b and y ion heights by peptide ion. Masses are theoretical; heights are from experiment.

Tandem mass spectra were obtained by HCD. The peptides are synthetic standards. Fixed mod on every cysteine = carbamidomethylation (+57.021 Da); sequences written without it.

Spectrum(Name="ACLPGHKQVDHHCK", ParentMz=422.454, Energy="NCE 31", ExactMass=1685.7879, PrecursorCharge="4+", mzs=np.array([147.113, 222.605, 232.075, 291.134, 307.143, 345.159, 348.648, 382.697, 396.861, 398.182, 415.868, 442.212, 444.202, 448.219, 462.211, 485.914, 526.259, 539.258, 553.774, 581.261, 594.788, 623.299, 671.825, 696.288, 728.367, 764.387, 795.357, 923.415, 1051.510]), intensities=np.array([446, 303, 3623, 2255, 2473, 211, 154, 78, 1003, 160, 548, 2318, 2158, 10000, 326, 1580, 1041, 315, 117, 2225, 1665, 2988, 8877, 875, 157, 139, 748, 652, 490]), ann=["y(1)", "y(3)²⁺", "b(2)", "y(4)²⁺", "y(2)", "b(3)", "y(5)²⁺", "b(7)²⁺", "y(9)³⁺", "y(6)²⁺", "y(10)³⁺", "b(4)", "y(3)", "y(11)³⁺", "y(7)²⁺", "y(12)³⁺", "y(8)²⁺", "y(13)³⁺", "b(10)²⁺", "y(4)", "y(9)²⁺", "y(10)²⁺", "y(11)²⁺", "y(5)", "y(12)²⁺", "b(7)", "y(6)", "y(7)", "y(8)"])

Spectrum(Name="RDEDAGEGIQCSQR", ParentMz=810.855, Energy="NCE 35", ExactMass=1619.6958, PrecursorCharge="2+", mzs=np.array([175.119, 272.135, 303.178, 390.210, 401.178, 415.667, 516.205, 550.240, 587.242, 616.254, 644.263, 678.299, 773.306, 791.383, 830.328, 848.404, 943.412, 977.447, 1034.468, 1071.470, 1105.505, 1220.532, 1231.501, 1318.533, 1349.575, 1446.591, 1464.602]), intensities=np.array([3669, 2449, 381, 656, 1606, 239, 10000, 925, 886, 257, 613, 901, 2698, 312, 2795, 3577, 1985, 357, 1458, 2102, 9624, 1312, 818, 630, 1309, 1058, 1896]), ann=["y(1)", "b(2)", "y(2)", "y(3)", "b(3)", "b(8)²⁺", "b(4)", "y(4)", "b(5)", "b(11)²⁺", "b(6)", "y(5)", "b(7)", "y(6)", "b(8)", "y(7)", "b(9)", "y(8)", "y(9)", "b(10)", "y(10)", "y(11)", "b(11)", "b(12)", "y(12)", "b(13)", "y(13)"])

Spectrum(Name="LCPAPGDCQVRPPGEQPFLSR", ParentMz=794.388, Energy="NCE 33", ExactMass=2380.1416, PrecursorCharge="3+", mzs=np.array([175.119, 262.151, 274.122, 371.175, 375.235, 442.212, 564.296, 619.356, 642.346, 691.881, 747.415, 753.353, 755.910, 835.925, 893.439, 921.949, 970.476, 1005.994, 1030.532, 1054.521, 1127.584]), intensities=np.array([602, 91, 2493, 117, 87, 231, 295, 484, 385, 155, 439, 98, 430, 2869, 709, 1698, 6743, 854, 126, 10000, 1024]), ann=["y(1)", "y(2)", "b(2)", "b(3)", "y(3)", "b(4)", "y(10)²⁺", "y(5)", "y(11)²⁺", "y(12)²⁺", "y(6)", "b(14)²⁺", "y(13)²⁺", "y(14)²⁺", "y(15)²⁺", "y(16)²⁺", "y(17)²⁺", "y(18)²⁺", "y(9)", "y(19)²⁺", "y(10)"])

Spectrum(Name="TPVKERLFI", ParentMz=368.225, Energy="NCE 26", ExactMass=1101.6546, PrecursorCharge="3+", mzs=np.array([132.102, 199.108, 279.170, 298.176, 356.211, 403.250, 412.753, 452.784, 486.287, 501.311, 548.355, 677.398, 711.415, 805.493, 824.499, 904.561]), intensities=np.array([2002, 470, 544, 231, 775, 1512, 809, 2092, 2177, 10000, 390, 1886, 115, 5308, 187, 1677]), ann=["y(1)", "b(2)", "y(2)", "b(3)", "b(6)²⁺", "y(6)²⁺", "b(7)²⁺", "y(7)²⁺", "b(8)²⁺", "y(8)²⁺", "y(4)", "y(5)", "b(6)", "y(6)", "b(7)", "y(7)"])

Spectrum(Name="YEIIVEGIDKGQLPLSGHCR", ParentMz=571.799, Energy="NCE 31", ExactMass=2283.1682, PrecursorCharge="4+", mzs=np.array([175.119, 265.119, 293.113, 308.635, 335.150, 406.197, 413.703, 456.566, 470.245, 472.209, 513.268, 519.281, 529.230, 534.274, 556.283, 562.785, 589.305, 609.324, 616.262, 618.350, 626.833, 627.000, 664.695, 673.354, 684.346, 729.346, 740.888, 769.399, 826.399, 833.920, 883.454, 917.498, 939.483, 939.996, 1124.563]), intensities=np.array([1479, 9814, 10000, 602, 326, 1959, 4832, 267, 939, 577, 1263, 821, 1086, 439, 858, 934, 3594, 791, 3545, 377, 927, 1313, 964, 397, 1372, 1393, 894, 3665, 5586, 4294, 5352, 731, 637, 724, 696]), ann=["y(1)", "y(4)²⁺", "b(2)", "y(5)²⁺", "y(2)", "b(3)", "y(7)²⁺", "y(12)³⁺", "y(8)²⁺", "y(3)", "y(14)³⁺", "b(4)", "y(4)", "y(9)²⁺", "y(15)³⁺", "y(10)²⁺", "y(16)³⁺", "b(11)²⁺", "y(5)", "b(5)", "y(11)²⁺", "y(17)³⁺", "y(18)³⁺", "b(12)²⁺", "y(12)²⁺", "y(6)", "y(13)²⁺", "y(14)²⁺", "y(7)", "y(15)²⁺", "y(16)²⁺", "b(8)", "y(8)", "y(17)²⁺", "y(10)"])

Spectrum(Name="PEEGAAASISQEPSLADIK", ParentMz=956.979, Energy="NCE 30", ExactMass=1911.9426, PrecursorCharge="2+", mzs=np.array([147.113, 227.103, 260.197, 356.145, 375.224, 413.167, 446.261, 484.204, 555.241, 559.345, 626.278, 646.377, 713.310, 743.430, 826.394, 843.931, 872.472, 913.426, 1000.531, 1041.485, 1087.563, 1170.527, 1200.647, 1287.679, 1354.612, 1358.716, 1429.753, 1467.696, 1500.790, 1538.733, 1557.812, 1653.760, 1686.854, 1815.897]), intensities=np.array([1702, 6382, 4253, 6733, 2083, 2467, 2244, 3079, 4700, 910, 3911, 462, 2170, 10000, 905, 176, 2268, 754, 1185, 428, 6978, 1873, 2281, 5659, 260, 4026, 2812, 184, 591, 218, 1146, 657, 735, 104]), ann=["y(1)", "b(2)", "y(2)", "b(3)", "y(3)", "b(4)", "y(4)", "b(5)", "b(6)", "y(5)", "b(7)", "y(6)", "b(8)", "y(7)", "b(9)", "y(17)²⁺", "y(8)", "b(10)", "y(9)", "b(11)", "y(10)", "b(12)", "y(11)", "y(12)", "b(14)", "y(13)", "y(14)", "b(15)", "y(15)", "b(16)", "y(16)", "b(17)", "y(17)", "y(18)"])

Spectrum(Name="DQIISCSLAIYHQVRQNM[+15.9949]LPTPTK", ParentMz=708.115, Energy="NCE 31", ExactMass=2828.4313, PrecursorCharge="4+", mzs=np.array([147.113, 244.093, 248.160, 345.213, 357.177, 470.261, 543.314, 576.966, 601.322, 638.328, 638.340, 705.046, 714.885, 758.389, 783.414, 787.400, 825.095, 864.946, 921.488, 956.989, 957.007, 1013.549, 1057.065, 1137.080, 1180.596]), intensities=np.array([916, 10000, 273, 1423, 2578, 311, 789, 197, 227, 258, 258, 377, 550, 994, 752, 1526, 857, 1703, 1146, 2202, 2202, 702, 1263, 464, 1052]), ann=["y(1)", "b(2)", "y(2)", "y(3)", "b(3)", "b(4)", "y(5)", "y(14)³⁺", "y(10)²⁺", "b(16)³⁺", "y(16)³⁺", "y(18)³⁺", "y(12)²⁺", "y(19)³⁺", "y(13)²⁺", "y(20)³⁺", "y(21)³⁺", "y(14)²⁺", "y(15)²⁺", "b(16)²⁺", "y(16)²⁺", "y(17)²⁺", "y(18)²⁺", "y(19)²⁺", "y(20)²⁺"])

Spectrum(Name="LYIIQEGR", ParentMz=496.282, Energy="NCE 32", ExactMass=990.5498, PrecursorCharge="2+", mzs=np.array([175.119, 232.140, 245.124, 277.155, 301.666, 358.208, 361.183, 390.239, 439.740, 489.242, 602.326, 715.410, 878.473]), intensities=np.array([337, 925, 62, 4810, 142, 108, 709, 774, 88, 3472, 6548, 10000, 2175]), ann=["y(1)", "y(2)", "y(4)²⁺", "b(2)", "y(5)²⁺", "y(6)²⁺", "y(3)", "b(3)", "y(7)²⁺", "y(4)", "y(5)", "y(6)", "y(7)"])